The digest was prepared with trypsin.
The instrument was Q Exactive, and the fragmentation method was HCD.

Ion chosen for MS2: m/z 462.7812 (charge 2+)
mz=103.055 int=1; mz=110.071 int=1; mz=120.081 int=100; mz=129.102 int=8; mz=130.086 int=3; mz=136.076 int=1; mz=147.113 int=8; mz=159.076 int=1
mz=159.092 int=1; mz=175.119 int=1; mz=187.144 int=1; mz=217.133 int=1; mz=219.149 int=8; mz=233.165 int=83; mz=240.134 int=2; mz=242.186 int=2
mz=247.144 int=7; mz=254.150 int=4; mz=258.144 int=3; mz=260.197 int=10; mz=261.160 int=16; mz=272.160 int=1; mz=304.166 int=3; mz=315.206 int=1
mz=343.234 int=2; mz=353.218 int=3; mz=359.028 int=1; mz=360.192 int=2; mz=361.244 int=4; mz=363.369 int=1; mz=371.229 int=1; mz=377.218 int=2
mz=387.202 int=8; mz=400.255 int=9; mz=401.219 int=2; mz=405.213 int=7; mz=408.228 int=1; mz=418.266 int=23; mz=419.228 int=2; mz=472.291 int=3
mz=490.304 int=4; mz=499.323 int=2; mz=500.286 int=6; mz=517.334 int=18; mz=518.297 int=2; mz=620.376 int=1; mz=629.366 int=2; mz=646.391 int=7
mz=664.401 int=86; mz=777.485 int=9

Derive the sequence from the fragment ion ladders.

The precursor ion (m/z 462.7812, charge 2+) has a neutral mass of 923.548 Da.

y ladder from the C-terminus, baseline water + proton = 19.018:
y1 147.113: +128.095 = K
y2 260.197: +113.084 = L/I
y3 361.244: +101.047 = T
y4 418.266: +57.022 = G
y5 517.334: +99.068 = V
y6 664.401: +147.067 = F
y7 777.485: +113.084 = L/I
From the final y ion to the full peptide (MH+): 147.07 = F

The b series is read from the N-terminus and starts from a proton (1.007):
b2 261.160: +260.153 = possibly F + L/I
b3 408.228: +147.068 = F

Peptide: FIFVGTLK | calculated mass: 923.548 Da. Caveat: nothing in these steps tells L from I.

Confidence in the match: 0.99
Assigned peaks:
immonium F	120.081
y1-H2O	129.102
y1-NH3	130.086
y1	147.113
int GT	159.076
int FV-CO	219.149
a2	233.165
int VGT-H2O	240.134
y2-H2O	242.186
int FV	247.144
int GTL-H2O	254.150
int VGT	258.144
y2	260.197
b2	261.160
int GTL	272.160
int FVG	304.166
y3-H2O	343.234
y3	361.244
int VGTL	371.229
y4-H2O	400.255
int FVGT	405.213
b3	408.228
y4	418.266
y5-H2O	499.323
y5	517.334
y6-H2O	646.391
y6	664.401
y7	777.485